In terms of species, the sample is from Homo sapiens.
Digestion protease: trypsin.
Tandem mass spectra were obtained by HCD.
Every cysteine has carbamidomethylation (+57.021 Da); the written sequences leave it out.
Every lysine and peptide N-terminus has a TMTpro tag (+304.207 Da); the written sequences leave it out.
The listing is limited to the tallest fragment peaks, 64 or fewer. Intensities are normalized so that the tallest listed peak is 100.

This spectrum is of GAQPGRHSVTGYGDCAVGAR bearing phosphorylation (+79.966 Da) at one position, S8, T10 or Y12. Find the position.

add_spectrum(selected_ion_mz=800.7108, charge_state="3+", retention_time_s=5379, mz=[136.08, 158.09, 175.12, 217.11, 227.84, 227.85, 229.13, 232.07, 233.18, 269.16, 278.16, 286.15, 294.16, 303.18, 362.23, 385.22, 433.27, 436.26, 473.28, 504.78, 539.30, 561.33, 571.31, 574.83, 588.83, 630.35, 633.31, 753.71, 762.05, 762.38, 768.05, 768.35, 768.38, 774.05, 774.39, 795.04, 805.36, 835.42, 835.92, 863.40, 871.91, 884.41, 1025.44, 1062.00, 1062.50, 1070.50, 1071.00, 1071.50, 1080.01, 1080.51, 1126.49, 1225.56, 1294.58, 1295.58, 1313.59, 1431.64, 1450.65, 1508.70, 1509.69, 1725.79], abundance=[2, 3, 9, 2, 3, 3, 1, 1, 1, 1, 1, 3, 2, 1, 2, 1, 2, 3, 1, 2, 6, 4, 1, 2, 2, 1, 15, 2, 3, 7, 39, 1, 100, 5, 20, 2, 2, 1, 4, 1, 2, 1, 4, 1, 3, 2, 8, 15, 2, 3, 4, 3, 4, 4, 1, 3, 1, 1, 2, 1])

The site is S8, and the peptide is written GAQPGRHS(+79.97)VTGYGDCAVGAR. ion(s): y11 at 1126.49 and y12 at 1225.56 | fits: S8 | does not fit: T10. The ions y10 at 1025.44, y11 at 1126.49 and y12 at 1225.56 fit S8 and not Y12.

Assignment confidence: confident, 99%
Peak labels: 136.08 imm. Y; 158.09 y1-NH3; 175.12 y1; 229.13 y2-NH3; 286.15 y3-NH3; 303.18 y3; 362.23 b1; 385.22 y4-NH3; 433.27 b2; 436.26 b6 2+; 473.28 y5; 504.78 b7 2+; 539.30 b8-H3PO4 2+; 561.33 b3; 588.83 b9-H3PO4 2+; 633.31 y6; 768.05 precursor-H3PO4 3+; 768.38 precursor-H3PO4 3+ M+1; 795.04 precursor-NH3 3+; 805.36 y8; 835.42 b14-H3PO4 2+; 884.41 b14 2+; 1025.44 y10; 1126.49 y11; 1225.56 y12; 1294.58 y13-H3PO4; 1295.58 y13-H3PO4 M+1; 1431.64 y14-H3PO4